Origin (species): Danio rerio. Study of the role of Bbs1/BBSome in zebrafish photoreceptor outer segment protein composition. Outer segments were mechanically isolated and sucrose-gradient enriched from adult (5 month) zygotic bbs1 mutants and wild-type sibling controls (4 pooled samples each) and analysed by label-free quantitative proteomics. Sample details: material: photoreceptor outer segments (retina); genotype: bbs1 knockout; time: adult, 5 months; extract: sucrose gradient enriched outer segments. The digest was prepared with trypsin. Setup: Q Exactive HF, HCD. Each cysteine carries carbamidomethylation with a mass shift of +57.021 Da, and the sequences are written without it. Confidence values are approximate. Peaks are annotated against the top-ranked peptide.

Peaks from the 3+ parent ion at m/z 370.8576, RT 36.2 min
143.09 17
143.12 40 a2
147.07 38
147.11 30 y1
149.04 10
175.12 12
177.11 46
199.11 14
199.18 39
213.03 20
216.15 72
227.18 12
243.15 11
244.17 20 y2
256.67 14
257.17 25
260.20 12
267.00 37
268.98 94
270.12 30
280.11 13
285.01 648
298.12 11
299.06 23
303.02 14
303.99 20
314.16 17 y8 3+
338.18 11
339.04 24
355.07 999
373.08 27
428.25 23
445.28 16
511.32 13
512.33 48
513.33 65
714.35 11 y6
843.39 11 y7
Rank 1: GLPEGFEHPK
Estimated confidence: strong, 90%
Not ruled out: nothing close
Molecular formula: C51H75N13O15 | Calculated mass: 1109.5506 Da | Error: +0.4 ppm | Matched intensity: 5% | Backbone bonds with an ion: 5 of 9 | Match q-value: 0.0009 | Protein's organism: Danio rerio